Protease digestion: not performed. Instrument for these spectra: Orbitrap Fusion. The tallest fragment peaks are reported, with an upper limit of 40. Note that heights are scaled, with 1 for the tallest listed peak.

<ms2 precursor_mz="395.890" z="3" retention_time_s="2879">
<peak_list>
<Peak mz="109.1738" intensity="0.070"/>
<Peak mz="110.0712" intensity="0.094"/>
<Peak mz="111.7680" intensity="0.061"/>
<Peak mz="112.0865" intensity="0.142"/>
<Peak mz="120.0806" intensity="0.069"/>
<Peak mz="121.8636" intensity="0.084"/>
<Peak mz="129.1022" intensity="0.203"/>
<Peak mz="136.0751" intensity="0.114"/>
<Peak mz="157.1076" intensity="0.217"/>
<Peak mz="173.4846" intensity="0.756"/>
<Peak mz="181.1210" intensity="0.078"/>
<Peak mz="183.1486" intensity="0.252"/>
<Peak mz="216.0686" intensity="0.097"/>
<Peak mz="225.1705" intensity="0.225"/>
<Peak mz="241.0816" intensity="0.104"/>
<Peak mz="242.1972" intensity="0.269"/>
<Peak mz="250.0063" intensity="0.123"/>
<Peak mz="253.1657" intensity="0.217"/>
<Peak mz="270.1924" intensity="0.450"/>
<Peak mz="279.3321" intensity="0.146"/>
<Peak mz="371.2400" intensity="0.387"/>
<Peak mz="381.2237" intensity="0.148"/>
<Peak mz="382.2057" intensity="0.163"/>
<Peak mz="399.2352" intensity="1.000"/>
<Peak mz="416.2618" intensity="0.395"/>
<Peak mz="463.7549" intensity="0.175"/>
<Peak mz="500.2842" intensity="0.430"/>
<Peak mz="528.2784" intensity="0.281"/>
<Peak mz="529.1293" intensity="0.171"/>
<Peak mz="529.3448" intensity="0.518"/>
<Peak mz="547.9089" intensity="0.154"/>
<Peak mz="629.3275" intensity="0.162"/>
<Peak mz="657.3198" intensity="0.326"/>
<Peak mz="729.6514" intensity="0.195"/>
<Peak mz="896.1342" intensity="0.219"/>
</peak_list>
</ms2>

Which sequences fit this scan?
RLEEELRQL
Match confidence: 99%

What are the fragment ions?
416.2618 -> y3 | 529.3448 -> y4 | 270.1924 -> b2 | 399.2352 -> b3 | 528.2784 -> b4 | 657.3198 -> b5 | 463.7549 -> b7^2+ | 253.1657 -> b2-17 | 381.2237 -> b3-18 | 382.2057 -> b3-17 | 242.1972 -> a2 | 371.2400 -> a3 | 500.2842 -> a4 | 629.3275 -> a5 | 112.0865 -> Imm-R-17